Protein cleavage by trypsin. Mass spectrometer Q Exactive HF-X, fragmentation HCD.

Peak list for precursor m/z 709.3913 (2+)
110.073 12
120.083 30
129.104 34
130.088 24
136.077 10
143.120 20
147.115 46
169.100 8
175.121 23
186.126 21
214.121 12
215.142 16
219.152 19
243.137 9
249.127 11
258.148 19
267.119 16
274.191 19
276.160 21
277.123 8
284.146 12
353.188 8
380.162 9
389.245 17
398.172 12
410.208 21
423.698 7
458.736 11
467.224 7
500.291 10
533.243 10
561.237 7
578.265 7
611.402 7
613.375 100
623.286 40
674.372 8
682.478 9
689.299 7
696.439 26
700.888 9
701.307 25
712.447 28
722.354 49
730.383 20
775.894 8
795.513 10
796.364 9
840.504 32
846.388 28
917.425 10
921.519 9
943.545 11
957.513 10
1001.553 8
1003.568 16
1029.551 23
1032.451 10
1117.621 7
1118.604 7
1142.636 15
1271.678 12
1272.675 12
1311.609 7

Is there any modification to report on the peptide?
No.

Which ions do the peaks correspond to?
y1: 175.12
y2: 274.19
y5: 613.38
y6: 712.45
y7: 840.50
y8: 1003.57
y9: 1117.62
b3: 214.12
b6: 578.27
b5-NH3: 398.17
b6-NH3: 561.24
b7-NH3: 689.30
a2: 129.10
a3: 186.13
Y immonium: 136.08

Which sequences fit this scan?
VGGSNYQVPIEVR
Estimated confidence: strong
Runners-up: none in contention
Likely interfering peptide: RSYTDVPPLLEK (2+), giving y1 147.12, y2 276.16, y3 389.25, b5 623.29, y6 696.44, b6 722.35, y7 795.51, b9 1029.55, b10 1142.64, b11 1271.68